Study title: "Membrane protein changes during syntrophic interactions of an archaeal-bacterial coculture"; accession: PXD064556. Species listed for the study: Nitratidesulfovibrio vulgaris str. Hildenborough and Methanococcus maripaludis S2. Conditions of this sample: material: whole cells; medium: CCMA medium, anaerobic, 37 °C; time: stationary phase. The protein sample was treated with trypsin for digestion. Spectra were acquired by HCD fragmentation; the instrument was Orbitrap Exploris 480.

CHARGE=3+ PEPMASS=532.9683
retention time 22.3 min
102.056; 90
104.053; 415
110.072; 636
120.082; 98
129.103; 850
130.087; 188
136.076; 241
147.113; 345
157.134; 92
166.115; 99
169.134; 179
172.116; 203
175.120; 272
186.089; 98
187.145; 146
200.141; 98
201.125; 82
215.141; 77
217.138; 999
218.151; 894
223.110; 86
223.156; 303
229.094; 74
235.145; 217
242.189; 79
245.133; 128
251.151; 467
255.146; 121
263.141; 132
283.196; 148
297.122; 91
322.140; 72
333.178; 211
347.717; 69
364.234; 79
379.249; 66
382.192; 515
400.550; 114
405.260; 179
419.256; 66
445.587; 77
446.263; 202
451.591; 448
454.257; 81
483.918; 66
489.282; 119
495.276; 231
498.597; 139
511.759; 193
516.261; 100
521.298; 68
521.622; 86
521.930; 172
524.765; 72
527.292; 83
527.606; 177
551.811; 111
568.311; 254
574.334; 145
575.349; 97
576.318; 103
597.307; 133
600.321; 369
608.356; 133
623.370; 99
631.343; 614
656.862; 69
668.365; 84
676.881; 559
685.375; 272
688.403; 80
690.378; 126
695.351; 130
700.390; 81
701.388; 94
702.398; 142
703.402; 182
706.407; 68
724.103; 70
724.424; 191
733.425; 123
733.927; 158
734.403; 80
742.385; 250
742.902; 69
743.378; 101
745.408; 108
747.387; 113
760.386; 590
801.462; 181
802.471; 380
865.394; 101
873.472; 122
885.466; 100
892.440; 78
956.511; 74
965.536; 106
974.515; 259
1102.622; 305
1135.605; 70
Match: MLHIKTIEGQLDAK [confident]
Formula: C70H121N19O21S
Monoisotopic mass: 1595.8705 Da
Share of listed intensity explained: 60%
Bond coverage: 12 of 13
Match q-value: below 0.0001
Neutral mass: 1595.883 Da
Residues the ladder does not order: G9-Q10
Ion assignments: immonium E 102.056, immonium M 104.053, immonium H 110.072, y1-H2O 129.103, y1-NH3 130.087, y1 147.113, GQ internal 186.089, TI-CO internal 187.145, y2-H2O 200.141, y2-NH3 201.125, TI internal 215.141, a2 217.138, y2 218.151, LH-CO internal 223.156, IK internal 242.189, b2 245.133, LH internal 251.151, y3 333.178, LHI internal 364.234, HIK internal 379.249, b3 382.192, b7^2+ 419.256, y4 446.263, y12^3+ 451.591, b4 495.276, precursor-NH3^3+ 527.292, y10^2+ 551.811, b10^2+ 576.318, y11^2+ 608.356, b5 623.370, y6 631.343, y12-NH3^2+ 668.365, y12^2+ 676.881, b12^2+ 690.378, b6-H2O 706.407, b6 724.424, y13^2+ 733.425, y13^2+ iso1 733.927, y7 760.386, y8 873.472, y9-H2O 956.511, y9 974.515, y10 1102.622